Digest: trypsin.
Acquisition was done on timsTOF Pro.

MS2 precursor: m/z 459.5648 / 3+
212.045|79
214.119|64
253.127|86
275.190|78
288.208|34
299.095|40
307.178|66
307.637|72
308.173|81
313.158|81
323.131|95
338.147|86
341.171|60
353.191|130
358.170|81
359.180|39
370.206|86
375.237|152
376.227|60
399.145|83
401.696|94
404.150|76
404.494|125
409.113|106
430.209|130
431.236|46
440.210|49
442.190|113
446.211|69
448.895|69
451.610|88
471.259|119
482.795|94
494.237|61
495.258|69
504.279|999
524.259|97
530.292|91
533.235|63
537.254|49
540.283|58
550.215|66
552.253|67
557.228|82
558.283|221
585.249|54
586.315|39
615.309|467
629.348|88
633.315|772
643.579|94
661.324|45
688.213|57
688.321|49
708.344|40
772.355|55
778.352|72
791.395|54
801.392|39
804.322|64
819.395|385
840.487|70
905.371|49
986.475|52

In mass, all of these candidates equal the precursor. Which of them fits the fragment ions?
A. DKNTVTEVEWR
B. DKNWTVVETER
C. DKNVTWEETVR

Answer: C
b and y ion matches: 3 for A, 2 for B and 7 for C.

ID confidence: 99%
Peak assignments: NV internal at 214.119; b(3) at 358.170; y(3) at 375.237; y(6)-NH3 2+ at 401.696; b(4)-NH3 at 440.210; y(4) at 504.279; a(5) at 530.292; b(5)-H2O at 540.283; b(9) 2+ at 552.253; b(5) at 558.283; y(5)-H2O at 615.309; y(5) at 633.315; y(6)-H2O at 801.392; y(6) at 819.395